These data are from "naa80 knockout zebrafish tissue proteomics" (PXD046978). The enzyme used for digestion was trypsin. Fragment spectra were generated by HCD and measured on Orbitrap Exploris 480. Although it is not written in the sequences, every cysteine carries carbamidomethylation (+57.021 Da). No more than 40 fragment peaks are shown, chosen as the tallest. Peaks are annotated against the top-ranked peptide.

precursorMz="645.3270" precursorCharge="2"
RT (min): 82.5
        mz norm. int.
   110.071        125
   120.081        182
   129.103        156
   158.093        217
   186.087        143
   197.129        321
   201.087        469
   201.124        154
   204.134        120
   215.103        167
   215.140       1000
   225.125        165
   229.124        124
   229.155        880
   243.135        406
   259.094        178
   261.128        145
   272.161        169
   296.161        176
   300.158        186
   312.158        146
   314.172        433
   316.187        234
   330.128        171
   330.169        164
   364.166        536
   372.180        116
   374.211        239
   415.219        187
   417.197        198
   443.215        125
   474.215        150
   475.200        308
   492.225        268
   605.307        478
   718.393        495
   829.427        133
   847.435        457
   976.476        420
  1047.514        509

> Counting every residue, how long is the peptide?
It has 11 residues.

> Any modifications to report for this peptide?
No modification to report.

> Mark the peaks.
204.134: y2, 364.166: y3, 492.225: y4, 605.307: y5, 718.393: y6, 847.435: y7, 976.476: y8, 1047.514: y9, 243.135: b2, 314.172: b3, 443.215: b4, 129.103: y1-H2O, 474.215: y4-H2O, 475.200: y4-NH3, 829.427: y7-H2O, 415.219: y7-H2O++, 225.125: b2-H2O, 296.161: b3-H2O, 215.140: a2, 201.087: int(AE), 259.094: int(EE), 330.128: int(AEE), 372.180: int(EEL)

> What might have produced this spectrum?
ELAEELLQCGK (confident)

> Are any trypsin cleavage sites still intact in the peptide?
Count: 0.